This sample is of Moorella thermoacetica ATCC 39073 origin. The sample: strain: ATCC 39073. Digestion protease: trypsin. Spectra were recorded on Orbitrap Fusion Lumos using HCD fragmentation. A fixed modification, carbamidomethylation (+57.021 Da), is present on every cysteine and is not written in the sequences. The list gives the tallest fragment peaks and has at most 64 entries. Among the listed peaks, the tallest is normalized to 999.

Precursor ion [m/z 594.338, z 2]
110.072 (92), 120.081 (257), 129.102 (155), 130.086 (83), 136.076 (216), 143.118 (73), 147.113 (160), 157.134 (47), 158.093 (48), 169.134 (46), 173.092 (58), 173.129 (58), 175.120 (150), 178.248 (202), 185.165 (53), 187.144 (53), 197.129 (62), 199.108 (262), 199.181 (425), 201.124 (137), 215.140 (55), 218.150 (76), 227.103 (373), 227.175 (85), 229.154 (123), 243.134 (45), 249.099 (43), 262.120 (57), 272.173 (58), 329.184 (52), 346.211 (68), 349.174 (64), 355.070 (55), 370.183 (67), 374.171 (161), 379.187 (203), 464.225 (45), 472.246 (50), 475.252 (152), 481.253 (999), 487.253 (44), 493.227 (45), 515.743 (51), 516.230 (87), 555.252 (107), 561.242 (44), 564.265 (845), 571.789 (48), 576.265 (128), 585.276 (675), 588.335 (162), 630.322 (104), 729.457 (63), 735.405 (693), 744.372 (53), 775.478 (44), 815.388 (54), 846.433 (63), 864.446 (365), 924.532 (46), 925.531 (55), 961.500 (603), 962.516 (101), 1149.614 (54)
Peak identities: y1 (147.113) | y2 (218.150) | y3 (346.211) | y4 (475.252) | y5 (588.335) | y6 (735.405) | y7 (864.446) | y8 (961.500) | y8^2 (481.253) | b2 (227.175) | y1-H2O (129.102) | y1-NH3 (130.086) | y2-NH3 (201.124) | y3-NH3 (329.184) | y7-H2O (846.433) | y8-H2O^2 (472.246) | a2 (199.181) | int. PE-CO (199.108) | int. IE-CO (215.140) | int. PE (227.103) | int. IE (243.134) | int. PEF (374.171) | int. LPEF (487.253) | Imm-F (120.081)
Leading candidate: LLPEFIEQAK (prob. 99%)
Modified residues: none; Intensity explained: 55%; Bond coverage: 8 of 9; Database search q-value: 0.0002; Taxon: Moorella thermoacetica; Measured neutral mass: 1186.661 Da